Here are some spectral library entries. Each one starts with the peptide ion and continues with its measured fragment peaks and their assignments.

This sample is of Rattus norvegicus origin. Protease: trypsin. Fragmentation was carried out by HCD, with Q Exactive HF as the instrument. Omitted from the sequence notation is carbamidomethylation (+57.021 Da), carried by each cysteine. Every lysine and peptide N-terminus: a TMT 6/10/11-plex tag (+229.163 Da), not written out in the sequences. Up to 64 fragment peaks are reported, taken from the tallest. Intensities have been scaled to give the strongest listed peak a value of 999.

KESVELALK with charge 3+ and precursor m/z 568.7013
110.072=157
120.081=65
136.076=89
157.635=57
175.119=126
176.160=73
216.844=241
216.882=106
218.190=211
218.212=162
226.155=68
230.170=883 = cleaved tag
248.181=122
271.176=88
280.220=93
294.217=69 = b1 2+
304.312=100
313.241=59
329.238=131
343.255=166
350.200=56
358.737=253 = b2 2+
369.225=171
376.275=738 = y1
402.254=361 = b3 2+
437.289=59
437.794=309
447.314=96
451.787=201 = b4 2+
460.282=63
475.342=89
489.360=464 = y2
502.316=155
502.811=92
512.819=138
516.311=999 = b5 2+
558.855=88
560.397=634 = y3
562.700=156 = parent-H2O 3+
563.026=95 = parent-NH3 3+
572.854=492 = b6 2+
608.373=474 = b7 2+
652.377=56
664.907=98 = b8 2+
673.488=342 = y4
686.400=60
737.969=96
756.520=134
766.469=70
770.424=180
772.940=67
773.488=339
773.986=923
794.493=81
799.474=73
802.526=254 = y5
808.471=108
809.453=75
978.581=201
979.576=312
988.612=94 = y7
1031.620=90 = b5
1215.742=76 = b7
1391.814=55
Probability: 99%